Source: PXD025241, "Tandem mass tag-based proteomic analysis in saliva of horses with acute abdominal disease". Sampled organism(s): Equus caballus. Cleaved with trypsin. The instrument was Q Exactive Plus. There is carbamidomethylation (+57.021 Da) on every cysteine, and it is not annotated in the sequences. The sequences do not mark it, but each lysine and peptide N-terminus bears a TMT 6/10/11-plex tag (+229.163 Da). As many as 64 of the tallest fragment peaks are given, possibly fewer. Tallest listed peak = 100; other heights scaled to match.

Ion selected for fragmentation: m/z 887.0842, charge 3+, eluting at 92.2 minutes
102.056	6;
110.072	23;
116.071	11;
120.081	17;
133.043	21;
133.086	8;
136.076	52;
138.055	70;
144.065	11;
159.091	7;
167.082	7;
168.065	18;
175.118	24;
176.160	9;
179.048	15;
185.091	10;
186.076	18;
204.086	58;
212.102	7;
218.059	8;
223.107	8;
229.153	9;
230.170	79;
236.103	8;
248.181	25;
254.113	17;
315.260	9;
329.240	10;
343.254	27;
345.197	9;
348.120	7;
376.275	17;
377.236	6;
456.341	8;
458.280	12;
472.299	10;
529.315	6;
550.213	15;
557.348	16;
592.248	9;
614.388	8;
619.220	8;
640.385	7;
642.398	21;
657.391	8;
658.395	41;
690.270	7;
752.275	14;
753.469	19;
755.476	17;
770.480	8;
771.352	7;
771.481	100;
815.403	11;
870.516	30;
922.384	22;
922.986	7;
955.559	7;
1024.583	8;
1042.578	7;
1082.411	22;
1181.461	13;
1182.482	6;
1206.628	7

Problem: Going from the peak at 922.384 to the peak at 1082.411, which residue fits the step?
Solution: The gap amounts to 160.027; the matching residue is cysteine (C) with carbamidomethylation at residue mass 160.031.

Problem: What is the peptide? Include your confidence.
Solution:
  VEVTLPSSYDSAVCGLCGNMDR, 0.99

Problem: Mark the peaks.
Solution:
immonium E: 102.056
immonium C(cam): 133.043
immonium Y: 136.076
y1: 175.118
whole tag: 230.170
b1: 329.240
b2: 458.280
int PSSYD: 550.213
b3: 557.348
y5: 592.248
b4-H2O: 640.385
b4: 658.395
y6: 752.275
b5-H2O: 753.469
b5: 771.481
y8: 922.384
b7: 955.559
b8-H2O: 1024.583
y9: 1082.411

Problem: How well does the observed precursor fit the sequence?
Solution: Referenced to the computed m/z of 887.0836, the error is +0.6 ppm.